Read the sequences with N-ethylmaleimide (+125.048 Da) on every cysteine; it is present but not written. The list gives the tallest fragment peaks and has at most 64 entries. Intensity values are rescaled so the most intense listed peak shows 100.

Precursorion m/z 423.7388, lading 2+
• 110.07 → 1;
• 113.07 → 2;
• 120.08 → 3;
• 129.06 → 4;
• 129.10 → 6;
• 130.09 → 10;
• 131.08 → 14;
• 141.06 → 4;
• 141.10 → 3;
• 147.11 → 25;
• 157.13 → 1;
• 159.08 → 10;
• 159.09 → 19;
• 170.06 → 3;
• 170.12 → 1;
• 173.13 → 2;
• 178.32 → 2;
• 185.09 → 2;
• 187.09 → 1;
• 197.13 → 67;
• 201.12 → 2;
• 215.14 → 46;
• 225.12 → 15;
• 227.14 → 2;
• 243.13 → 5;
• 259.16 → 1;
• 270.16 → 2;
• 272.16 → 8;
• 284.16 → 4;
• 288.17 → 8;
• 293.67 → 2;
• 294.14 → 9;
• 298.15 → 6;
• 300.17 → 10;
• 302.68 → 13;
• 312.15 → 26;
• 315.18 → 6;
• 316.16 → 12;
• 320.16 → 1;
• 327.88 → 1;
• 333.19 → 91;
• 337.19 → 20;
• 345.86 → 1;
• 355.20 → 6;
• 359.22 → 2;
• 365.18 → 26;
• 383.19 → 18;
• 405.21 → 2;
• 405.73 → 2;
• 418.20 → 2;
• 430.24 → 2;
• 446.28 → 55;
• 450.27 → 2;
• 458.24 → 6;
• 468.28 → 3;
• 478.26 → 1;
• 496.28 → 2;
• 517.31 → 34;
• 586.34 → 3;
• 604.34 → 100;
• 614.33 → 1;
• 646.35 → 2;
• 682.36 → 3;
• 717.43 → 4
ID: ELSAIWK (0.99)
Elemental formula: C40H63N9O11
Backbone bonds with an ion: 6 of 6
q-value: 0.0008
Measured neutral mass: 845.463 Da
Stretches of unproven order: none
Peak annotations: 129.10: y1-H2O | 130.09: y1-NH3 | 131.08: int. SA-CO | 141.06: int. SA-H2O | 147.11: y1 | 159.08: int. SA | 159.09: immonium W | 173.13: int. LS-CO | 201.12: int. LS | 215.14: a2 | 225.12: b2-H2O | 243.13: b2 | 259.16: y4++ | 272.16: int. LSA | 293.67: y5-H2O++ | 300.17: int. IW | 302.68: y5++ | 312.15: b3-H2O | 315.18: y2-H2O | 316.16: y2-NH3 | 333.19: y2 | 359.22: y6++ | 383.19: b4-H2O | 446.28: y3 | 458.24: int. SAIW | 496.28: b5-H2O | 517.31: y4 | 586.34: y5-H2O | 604.34: y5 | 682.36: b6-H2O | 717.43: y6

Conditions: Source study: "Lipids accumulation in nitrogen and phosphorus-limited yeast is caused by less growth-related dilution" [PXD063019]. Species in the dataset: Yarrowia lipolytica and Rhodotorula toruloides. Conditions of this sample: strain: IFO0880; material: cells; method: label-free data-dependent acquisition, Orbitrap Fusion Lumos. Proteins were digested with trypsin. Fragmentation by HCD.